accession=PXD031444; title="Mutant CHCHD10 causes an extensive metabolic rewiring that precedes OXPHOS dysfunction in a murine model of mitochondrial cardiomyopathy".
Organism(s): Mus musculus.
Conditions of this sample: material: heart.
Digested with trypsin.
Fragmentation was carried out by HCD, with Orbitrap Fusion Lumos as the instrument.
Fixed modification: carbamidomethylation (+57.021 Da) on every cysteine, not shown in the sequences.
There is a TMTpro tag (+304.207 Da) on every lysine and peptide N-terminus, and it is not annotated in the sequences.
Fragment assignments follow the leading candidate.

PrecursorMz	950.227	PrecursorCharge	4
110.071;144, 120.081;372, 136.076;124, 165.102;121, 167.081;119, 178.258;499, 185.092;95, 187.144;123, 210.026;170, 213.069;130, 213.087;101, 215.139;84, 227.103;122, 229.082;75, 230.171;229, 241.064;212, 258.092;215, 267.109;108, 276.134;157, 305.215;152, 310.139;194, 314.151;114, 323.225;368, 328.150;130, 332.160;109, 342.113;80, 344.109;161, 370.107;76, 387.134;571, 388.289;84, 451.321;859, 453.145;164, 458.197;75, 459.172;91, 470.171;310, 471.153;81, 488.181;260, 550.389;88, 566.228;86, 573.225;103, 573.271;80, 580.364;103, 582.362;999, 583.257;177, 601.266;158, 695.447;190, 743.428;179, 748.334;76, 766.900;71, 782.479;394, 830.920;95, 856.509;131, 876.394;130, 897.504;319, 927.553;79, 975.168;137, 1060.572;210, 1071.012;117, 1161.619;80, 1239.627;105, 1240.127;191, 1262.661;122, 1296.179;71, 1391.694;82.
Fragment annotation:
  451.321 y1
  582.362 y2
  695.447 y3
  782.479 y4
  897.504 y5
  1060.572 y6
  1161.619 y7
  1262.661 y8
  1391.694 y9
  310.139 PET-H2O internal
  314.151 PSF-H2O internal
  328.150 PET internal
  332.160 PSF internal
  110.071 immonium H
  120.081 immonium F
  136.076 immonium Y
  305.215 intact tag
Peptide call: CPETLFQPSFIGMESAGIHETTYN[Deamidated]SIMK
Reliability: fairly high
Close rivals: none
Theoretical neutral mass: 3796.8648 Da | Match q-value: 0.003 | Residues whose order the peaks leave open: C1-H19